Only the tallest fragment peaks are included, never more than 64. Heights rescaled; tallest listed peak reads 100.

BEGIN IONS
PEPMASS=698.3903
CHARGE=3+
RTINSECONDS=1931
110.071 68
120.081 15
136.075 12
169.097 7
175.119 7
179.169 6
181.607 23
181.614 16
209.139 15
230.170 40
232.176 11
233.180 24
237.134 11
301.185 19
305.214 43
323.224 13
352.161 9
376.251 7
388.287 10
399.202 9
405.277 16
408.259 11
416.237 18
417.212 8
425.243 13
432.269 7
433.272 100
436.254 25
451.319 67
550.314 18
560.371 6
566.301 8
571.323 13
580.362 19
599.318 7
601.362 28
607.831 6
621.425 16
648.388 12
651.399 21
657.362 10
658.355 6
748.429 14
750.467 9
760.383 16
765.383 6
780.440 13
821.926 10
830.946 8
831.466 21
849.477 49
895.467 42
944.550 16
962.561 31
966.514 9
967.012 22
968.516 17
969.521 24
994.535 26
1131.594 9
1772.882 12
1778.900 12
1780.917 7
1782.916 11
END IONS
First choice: [TMTpro]-QPAFTIHVDEAEK[TMTpro] (prob. 99%)
Precursor error: +1.9 ppm | Share of listed intensity explained: 59% | Bond coverage: 11 of 12 | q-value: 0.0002 | Organism: Homo sapiens | Precursor neutral mass: 2092.149 Da
Explained peaks:
ion	m/z
y1	451.319
y2	580.362
y3	651.399
y4	780.440
y5	895.467
y6	994.535
y7	1131.594
y7^2	566.301
y12^2	830.946
b1	433.272
b3	601.362
b4	748.429
b5	849.477
b6	962.561
b7^2	550.314
b9^2	657.362
b12^2	821.926
b5-H2O	831.466
b6-H2O	944.550
a1	405.277
int PA	169.097
int HV-CO	209.139
int HV	237.134
int HVD	352.161
int PAFT	417.212
Imm-H	110.071
Imm-F	120.081
intact tag	305.214

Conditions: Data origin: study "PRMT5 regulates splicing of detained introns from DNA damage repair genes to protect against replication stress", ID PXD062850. The sample originates from Homo sapiens. Sample details: material: Merkel cell carcinoma cells. Digestion enzyme: trypsin. Spectra were acquired by HCD fragmentation; the instrument was Orbitrap Eclipse.